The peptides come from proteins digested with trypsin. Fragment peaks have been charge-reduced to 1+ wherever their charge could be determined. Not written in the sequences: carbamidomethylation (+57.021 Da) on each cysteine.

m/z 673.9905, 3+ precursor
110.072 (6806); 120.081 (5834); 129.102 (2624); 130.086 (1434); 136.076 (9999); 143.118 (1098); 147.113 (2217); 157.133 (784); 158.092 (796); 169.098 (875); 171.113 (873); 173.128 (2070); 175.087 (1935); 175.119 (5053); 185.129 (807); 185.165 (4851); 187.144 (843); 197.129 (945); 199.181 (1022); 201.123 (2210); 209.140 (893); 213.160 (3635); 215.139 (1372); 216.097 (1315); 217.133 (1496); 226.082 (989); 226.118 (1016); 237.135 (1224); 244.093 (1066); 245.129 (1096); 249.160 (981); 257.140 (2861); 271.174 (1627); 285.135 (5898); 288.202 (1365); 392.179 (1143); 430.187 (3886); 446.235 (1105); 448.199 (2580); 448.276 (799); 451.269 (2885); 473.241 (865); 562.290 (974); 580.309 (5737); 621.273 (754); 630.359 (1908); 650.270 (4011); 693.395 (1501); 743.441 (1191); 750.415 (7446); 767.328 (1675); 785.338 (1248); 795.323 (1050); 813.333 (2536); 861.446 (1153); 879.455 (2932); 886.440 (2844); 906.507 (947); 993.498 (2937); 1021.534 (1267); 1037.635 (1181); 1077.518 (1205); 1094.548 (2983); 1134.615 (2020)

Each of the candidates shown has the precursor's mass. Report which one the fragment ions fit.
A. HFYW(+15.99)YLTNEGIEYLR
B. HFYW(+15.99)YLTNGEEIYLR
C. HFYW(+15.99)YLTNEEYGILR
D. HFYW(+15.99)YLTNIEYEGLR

It's A: HFYW(+15.99)YLTNEGIEYLR. How many b and y ions does each candidate match? 13 for A, 11 for B, 10 for C and 9 for D.

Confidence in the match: strong
Ions assigned:
175.119 → y1
288.202 → y2
451.269 → y3
580.309 → y4
693.395 → y5
750.415 → y6
879.455 → y7
993.498 → y8
1094.548 → y9
285.135 → b2
448.199 → b3
650.270 → b4
813.333 → b5
158.092 → y1-NH3
271.174 → y2-NH3
861.446 → y7-H2O
1077.518 → y9-NH3
430.187 → b3-H2O
795.323 → b5-H2O
257.140 → a2
785.338 → a5
143.118 → internal GI-CO
171.113 → internal GI
187.144 → internal LT-CO
197.129 → internal LT-H2O
215.139 → internal LT
216.097 → internal TN
226.082 → internal NE-H2O
244.093 → internal NE
110.072 → imm. H
120.081 → imm. F
136.076 → imm. Y